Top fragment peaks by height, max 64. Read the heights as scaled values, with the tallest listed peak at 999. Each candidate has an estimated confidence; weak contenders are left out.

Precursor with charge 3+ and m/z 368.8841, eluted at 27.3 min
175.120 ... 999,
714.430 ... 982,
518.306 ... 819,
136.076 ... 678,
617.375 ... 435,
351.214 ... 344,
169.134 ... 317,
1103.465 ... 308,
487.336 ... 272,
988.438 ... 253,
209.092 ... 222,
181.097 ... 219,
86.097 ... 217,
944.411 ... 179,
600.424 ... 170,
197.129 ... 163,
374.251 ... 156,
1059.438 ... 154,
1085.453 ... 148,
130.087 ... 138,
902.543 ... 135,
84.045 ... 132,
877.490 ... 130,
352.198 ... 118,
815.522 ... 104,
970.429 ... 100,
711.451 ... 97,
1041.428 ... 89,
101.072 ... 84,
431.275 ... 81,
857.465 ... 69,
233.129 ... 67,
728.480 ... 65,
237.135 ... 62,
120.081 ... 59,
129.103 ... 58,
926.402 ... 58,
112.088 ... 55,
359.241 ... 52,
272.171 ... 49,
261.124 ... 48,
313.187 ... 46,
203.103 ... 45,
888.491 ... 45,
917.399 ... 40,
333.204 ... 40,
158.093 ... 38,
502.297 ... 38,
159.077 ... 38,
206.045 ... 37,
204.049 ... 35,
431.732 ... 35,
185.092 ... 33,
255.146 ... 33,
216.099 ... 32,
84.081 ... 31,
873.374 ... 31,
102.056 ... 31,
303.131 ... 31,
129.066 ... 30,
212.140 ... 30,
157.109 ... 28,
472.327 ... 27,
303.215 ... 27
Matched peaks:
| m/z | ion |
|---|---|
| 84.045 | immonium Q-NH3 |
| 84.081 | immonium K-NH3 |
| 86.097 | immonium L/I |
| 101.072 | immonium Q |
| 112.088 | immonium R-NH3 |
| 129.103 | y1-H2O |
| 130.087 | y1-NH3 |
| 185.092 | b2-H2O |
| 203.103 | b2 |
| 303.215 | y2 |
| 374.251 | y3 |
| 487.336 | y4 |
| 502.297 | y9^2+ |
| 600.424 | y5 |
| 711.451 | y6-NH3 |
| 728.480 | y6 |
| 902.543 | y8 |
Sequences that fit:
* TTSSQILARK, probability 99%
Modifications: none | Molecular formula: C46H85N15O16 | Mass error: +0.5 ppm | Matched intensity: 18% | Bonds covered: 7 of 9 | From protein: Hairy/enhancer-of-split related with YRPW motif protein 1 (HEY1, Q9Y5J3) | Position in protein: 42-51 | Stretches of unproven order: R9-K10

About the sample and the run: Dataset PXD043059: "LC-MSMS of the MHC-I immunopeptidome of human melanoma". Sample from Homo sapiens. Sample conditions: extract: MHC class I immunoprecipitated peptides. No protease step here; the peptides were measured undigested. The mass spectrometer was orbitrap.